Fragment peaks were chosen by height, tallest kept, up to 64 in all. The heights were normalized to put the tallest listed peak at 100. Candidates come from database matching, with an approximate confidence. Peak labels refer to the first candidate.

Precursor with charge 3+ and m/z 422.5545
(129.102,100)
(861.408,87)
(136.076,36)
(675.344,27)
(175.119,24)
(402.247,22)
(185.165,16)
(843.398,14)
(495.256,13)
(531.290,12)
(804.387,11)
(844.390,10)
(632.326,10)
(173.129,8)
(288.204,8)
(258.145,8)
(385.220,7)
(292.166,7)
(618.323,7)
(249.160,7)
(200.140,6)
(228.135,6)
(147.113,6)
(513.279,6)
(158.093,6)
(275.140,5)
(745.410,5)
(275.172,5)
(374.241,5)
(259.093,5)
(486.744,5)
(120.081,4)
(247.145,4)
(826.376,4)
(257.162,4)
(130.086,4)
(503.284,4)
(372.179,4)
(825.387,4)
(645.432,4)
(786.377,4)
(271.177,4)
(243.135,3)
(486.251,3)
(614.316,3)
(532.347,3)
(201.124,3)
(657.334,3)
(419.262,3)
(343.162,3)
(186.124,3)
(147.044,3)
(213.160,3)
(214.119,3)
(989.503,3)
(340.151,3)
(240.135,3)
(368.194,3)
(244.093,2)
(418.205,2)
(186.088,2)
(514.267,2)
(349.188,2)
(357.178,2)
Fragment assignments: 136.076 immonium Y; 158.093 y1-NH3; 175.119 y1; 186.124 int KG; 200.140 int NL-CO; 228.135 int NL; 244.093 int EN; 249.160 a2; 271.177 y2-NH3; 288.204 y2; 292.166 int YK; 349.188 int YKG; 357.178 int ENL; 385.220 y3-NH3; 402.247 y3; 486.251 y9-H2O^2; 486.744 y9-NH3^2; 495.256 y9^2; 513.279 y4-H2O; 514.267 y4-NH3; 531.290 y4; 618.323 y5; 657.334 y6-H2O; 675.344 y6; 786.377 y7-H2O; 804.387 y7; 843.398 y8-H2O; 844.390 y8-NH3; 861.408 y8; 989.503 y9
Peptide: IYKGEGSENLR (99%)
Elemental formula: C54H88N16O19
Error: +0.4 ppm
Matched intensity: 58%
Measured neutral mass: 1264.642 Da
Stretches of unproven order: I1-Y2

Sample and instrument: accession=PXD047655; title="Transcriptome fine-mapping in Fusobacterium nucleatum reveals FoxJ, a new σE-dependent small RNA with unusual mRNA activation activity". The sample was sourced from Fusobacterium nucleatum subsp. nucleatum ATCC 23726. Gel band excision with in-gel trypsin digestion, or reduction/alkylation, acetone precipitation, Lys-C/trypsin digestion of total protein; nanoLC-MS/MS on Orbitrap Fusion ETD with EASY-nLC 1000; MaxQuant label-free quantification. The sample: strain: ATCC 23726; material: cells; genome: NZ_CP028109.1. Proteins were proteolysed with trypsin. The mass spectrometer used was Orbitrap Fusion, with HCD as the fragmentation method.